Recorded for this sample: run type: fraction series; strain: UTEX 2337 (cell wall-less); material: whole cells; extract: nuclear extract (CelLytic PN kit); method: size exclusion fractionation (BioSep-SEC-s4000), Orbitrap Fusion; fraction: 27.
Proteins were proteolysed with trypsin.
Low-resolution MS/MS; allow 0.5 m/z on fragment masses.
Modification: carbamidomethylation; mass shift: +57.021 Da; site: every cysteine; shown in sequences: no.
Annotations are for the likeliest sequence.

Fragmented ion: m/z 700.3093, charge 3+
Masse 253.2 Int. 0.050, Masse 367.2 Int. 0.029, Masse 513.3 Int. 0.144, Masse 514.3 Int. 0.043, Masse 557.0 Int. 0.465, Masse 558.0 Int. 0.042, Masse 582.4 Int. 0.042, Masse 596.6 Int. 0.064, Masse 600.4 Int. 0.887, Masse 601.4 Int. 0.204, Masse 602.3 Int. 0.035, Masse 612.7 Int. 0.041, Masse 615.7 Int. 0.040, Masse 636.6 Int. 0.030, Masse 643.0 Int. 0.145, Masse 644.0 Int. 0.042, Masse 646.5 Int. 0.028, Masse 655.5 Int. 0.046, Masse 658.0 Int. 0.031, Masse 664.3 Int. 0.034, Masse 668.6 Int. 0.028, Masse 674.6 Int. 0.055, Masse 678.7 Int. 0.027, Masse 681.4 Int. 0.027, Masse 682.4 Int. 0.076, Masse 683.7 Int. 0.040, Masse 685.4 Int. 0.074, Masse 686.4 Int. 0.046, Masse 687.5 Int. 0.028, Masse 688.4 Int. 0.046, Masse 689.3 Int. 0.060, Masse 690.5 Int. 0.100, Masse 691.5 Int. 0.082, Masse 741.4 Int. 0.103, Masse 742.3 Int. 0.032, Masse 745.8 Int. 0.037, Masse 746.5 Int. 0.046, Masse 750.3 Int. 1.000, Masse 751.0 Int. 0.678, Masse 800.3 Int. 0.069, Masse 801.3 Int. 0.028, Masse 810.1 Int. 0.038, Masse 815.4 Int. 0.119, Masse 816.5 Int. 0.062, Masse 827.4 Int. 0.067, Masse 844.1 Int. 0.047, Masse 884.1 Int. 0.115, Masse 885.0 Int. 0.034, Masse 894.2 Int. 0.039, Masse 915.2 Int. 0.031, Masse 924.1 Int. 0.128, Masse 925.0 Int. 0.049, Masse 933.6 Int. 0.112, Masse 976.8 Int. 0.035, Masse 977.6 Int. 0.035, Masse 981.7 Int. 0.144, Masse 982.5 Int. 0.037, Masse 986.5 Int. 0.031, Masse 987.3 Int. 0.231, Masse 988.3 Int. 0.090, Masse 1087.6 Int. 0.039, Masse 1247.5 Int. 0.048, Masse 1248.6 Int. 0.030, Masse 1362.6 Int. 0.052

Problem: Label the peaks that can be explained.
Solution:
600.4: y6
513.3: y10++
557.0: y11++
643.0: y13++
844.1: y17++
924.1: y18++
981.7: y19++
253.2: b2
815.4: b7
987.3: b9
750.3: b14++
827.4: b16++
884.1: b17++
933.6: b18++
582.4: y6-H2O
741.4: b14-H2O++
601.4: y6 isotope
816.5: b7 isotope
988.3: b9 isotope

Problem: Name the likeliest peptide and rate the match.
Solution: HDCTADDGDSRGPDPGLVSK
How sure: 0.99
Other possibilities: none found

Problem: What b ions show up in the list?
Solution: b2, b7, b9, b14, b16, b17 and b18.

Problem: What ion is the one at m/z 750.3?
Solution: Identity of m/z 750.3: b14++ - the first 14 residues (HDCTADDGDSRGPD), charge 2+.

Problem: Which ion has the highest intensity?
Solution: m/z 750.3: b14++, the first 14 residues (HDCTADDGDSRGPD), charge 2+.

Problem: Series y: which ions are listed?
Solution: y6, y10, y11, y13, y17, y18 and y19.